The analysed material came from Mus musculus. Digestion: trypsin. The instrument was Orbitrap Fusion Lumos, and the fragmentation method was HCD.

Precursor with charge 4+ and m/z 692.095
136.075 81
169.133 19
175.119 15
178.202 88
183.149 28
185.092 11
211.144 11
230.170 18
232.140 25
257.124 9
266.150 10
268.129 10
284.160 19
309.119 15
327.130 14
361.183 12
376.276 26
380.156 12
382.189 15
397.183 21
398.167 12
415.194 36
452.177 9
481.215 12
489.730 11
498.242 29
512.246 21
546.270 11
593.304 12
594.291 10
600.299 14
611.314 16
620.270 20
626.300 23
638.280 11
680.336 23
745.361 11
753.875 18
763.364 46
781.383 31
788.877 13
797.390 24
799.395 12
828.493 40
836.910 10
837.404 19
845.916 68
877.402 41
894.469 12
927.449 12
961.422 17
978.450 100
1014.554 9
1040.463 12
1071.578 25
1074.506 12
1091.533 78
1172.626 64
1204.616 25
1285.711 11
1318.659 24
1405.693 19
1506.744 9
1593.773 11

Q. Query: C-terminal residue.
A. It is arginine (R).

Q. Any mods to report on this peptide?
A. Nope.

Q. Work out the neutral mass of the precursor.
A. Mass (neutral) 2764.351 Da, computed as (m/z − 1.00728) × 4.

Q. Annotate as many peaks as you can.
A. 136.075: imm. Y; 175.119: y1; 185.092: int(PS); 232.140: y2; 257.124: b2; 266.150: int(PVS-H2O); 284.160: int(PVS); 327.130: b3-NH3; 361.183: y3; 397.183: b4-H2O; 398.167: b4-NH3; 415.194: b4; 481.215: y4-NH3; 489.730: y8^2; 498.242: y4; 512.246: b5; 546.270: y9^2; 593.304: b6-H2O; 594.291: b6-NH3; 600.299: int(PSTSNL); 611.314: b6; 626.300: y5; 680.336: b7-H2O; 753.875: y13^2; 763.364: y6; 781.383: b8-H2O; 788.877: y14-NH3^2; 797.390: y14^2; 799.395: b8; 836.910: y15-H2O^2; 837.404: y15-NH3^2; 845.916: y15^2; 877.402: y7; 894.469: b9-H2O; 927.449: y16^2; 961.422: y8-NH3; 978.450: y8; 1074.506: y9-NH3; 1091.533: y9; 1204.616: y10; 1318.659: y11; 1405.693: y12; 1506.744: y13; 1593.773: y14

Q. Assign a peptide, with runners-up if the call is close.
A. QQSAPVSTLYPSTSNLLTNHQHEGR (confidence 0.99)

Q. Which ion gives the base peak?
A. Peak m/z 978.450 -> y8: the last 8 residues (TNHQHEGR), charge 1+.